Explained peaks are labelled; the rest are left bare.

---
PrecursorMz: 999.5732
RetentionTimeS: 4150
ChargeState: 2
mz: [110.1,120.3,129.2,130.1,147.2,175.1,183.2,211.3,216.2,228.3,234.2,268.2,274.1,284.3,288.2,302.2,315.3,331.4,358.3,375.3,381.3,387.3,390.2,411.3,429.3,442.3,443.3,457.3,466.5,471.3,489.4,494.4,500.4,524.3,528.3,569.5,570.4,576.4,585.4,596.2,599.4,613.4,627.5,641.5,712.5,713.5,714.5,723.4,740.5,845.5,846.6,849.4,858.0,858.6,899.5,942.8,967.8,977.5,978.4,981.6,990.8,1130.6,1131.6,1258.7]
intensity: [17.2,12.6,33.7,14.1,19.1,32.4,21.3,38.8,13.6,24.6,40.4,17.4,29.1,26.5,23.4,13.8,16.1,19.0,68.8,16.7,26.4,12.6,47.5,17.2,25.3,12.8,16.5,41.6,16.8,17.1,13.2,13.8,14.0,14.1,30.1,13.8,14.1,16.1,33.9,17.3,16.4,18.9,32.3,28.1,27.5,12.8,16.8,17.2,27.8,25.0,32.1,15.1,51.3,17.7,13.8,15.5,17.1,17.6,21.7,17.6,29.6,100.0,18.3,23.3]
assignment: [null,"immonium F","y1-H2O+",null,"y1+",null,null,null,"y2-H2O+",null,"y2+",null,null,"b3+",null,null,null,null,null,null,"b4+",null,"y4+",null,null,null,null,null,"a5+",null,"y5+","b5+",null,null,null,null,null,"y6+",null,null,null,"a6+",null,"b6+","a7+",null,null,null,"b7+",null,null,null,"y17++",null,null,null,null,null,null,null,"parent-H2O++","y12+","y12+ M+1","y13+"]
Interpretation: LGLPLFVKPANQGSSVGVSK
Confidence in the match: secure, 99%
Competing matches: none
Modifications: none; Monoisotopic mass: 1997.1310 Da; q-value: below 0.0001

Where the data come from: The sample was obtained from Salmonella phage SPN3US. Experimental condition: material: cells; medium: M9CA medium with glucose. Cleaved with trypsin. The instrument in this experiment was Orbitrap Fusion Lumos. Fragment m/z values are accurate only to about 0.5.